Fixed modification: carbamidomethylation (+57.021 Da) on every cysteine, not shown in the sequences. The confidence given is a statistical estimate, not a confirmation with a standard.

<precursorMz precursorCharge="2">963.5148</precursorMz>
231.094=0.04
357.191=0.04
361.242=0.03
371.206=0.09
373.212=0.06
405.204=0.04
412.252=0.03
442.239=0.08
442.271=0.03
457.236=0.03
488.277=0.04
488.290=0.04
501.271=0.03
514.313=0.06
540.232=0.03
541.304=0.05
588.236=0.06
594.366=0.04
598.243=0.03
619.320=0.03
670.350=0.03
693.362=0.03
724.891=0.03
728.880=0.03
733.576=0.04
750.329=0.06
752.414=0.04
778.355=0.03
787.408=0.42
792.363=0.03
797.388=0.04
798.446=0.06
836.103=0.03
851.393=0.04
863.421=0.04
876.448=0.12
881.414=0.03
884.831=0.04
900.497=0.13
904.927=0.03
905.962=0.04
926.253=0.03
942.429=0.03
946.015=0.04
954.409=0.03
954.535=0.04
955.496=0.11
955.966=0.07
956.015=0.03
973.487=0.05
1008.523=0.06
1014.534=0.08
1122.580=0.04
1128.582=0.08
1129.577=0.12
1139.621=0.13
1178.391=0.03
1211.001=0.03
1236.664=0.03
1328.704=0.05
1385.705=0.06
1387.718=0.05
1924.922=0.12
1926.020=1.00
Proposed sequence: WALVAGSLNNLPAMEALR - 0.99
Monoisotopic mass: 1925.0193 Da | Mass error: -2.2 ppm | Matched intensity: 53% | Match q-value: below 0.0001 | From protein: Apolipoprotein M (A0A8D0AUR3)
Peak labels: 371.206 b3 | 488.277 y4 | 541.304 b5 | 619.320 y5 | 693.362 y13++ | 728.880 y14++ | 787.408 y7 | 798.446 b8 | 900.497 y8 | 1008.523 b10-H2O | 1014.534 y9 | 1122.580 b11-NH3 | 1128.582 y10 | 1139.621 b11 | 1236.664 b12 | 1328.704 y12 | 1385.705 y13 | 1926.020 precursor

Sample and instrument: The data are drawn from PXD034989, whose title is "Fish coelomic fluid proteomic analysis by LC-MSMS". The protein sample was treated with trypsin for digestion. For these measurements the instrument was timsTOF Pro.